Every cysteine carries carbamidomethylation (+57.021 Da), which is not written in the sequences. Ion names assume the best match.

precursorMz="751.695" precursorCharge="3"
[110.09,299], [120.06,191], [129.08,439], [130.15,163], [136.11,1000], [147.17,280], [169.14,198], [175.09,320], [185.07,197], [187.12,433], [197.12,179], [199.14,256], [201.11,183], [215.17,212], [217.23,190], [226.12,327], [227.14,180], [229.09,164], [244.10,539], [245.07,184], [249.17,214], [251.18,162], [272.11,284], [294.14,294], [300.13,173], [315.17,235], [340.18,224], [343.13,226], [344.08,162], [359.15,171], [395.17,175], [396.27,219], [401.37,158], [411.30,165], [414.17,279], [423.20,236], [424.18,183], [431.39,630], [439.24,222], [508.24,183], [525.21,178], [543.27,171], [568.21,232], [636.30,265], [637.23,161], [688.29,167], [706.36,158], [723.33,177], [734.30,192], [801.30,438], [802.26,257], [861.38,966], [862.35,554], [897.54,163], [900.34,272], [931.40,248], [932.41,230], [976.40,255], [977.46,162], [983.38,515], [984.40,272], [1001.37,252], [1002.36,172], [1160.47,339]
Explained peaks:
y1+ +K 147.17
y2+ +F 294.14
y3+ +E 423.20
y5+ +NV 636.30
y7+ +PQ 861.38
y7++ 431.39
y8+ +D 976.40
b3+ +LYH 414.17
b4+ +E 543.27
b4++ 272.11
b6+ +EE 801.30
b6++ 401.37
b7+ +V 900.34
b8+ +T 1001.37
y1-H2O+ 129.08
b4-H2O+ 525.21
b8-H2O+ 983.38
a2+ 249.17
immonium H 110.09
immonium F 120.06
immonium Y 136.11
b6+ M+1 802.26
y7+ M+1 862.35
y8+ M+1 977.46
b8-H2O+ M+1 984.40
b8+ M+1 1002.36
Putative peptide: LYHEEEVTLYDPQNVEFK (confidence 0.99)
Elemental formula: C103H149N23O34
Calculated monoisotopic mass: 2252.0637 Da
Explained intensity: 52%

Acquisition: Sample source (organism): Salmonella phage SPN3US. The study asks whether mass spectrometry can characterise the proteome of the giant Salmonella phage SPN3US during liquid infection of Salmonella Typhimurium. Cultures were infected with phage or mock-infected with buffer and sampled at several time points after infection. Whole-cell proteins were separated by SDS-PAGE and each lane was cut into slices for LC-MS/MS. Experimental condition: material: cells; medium: M9CA medium with glucose. The proteins underwent trypsin digestion. The mass spectrometer was Orbitrap Fusion Lumos. Expect fragment mass errors of up to 0.5 m/z.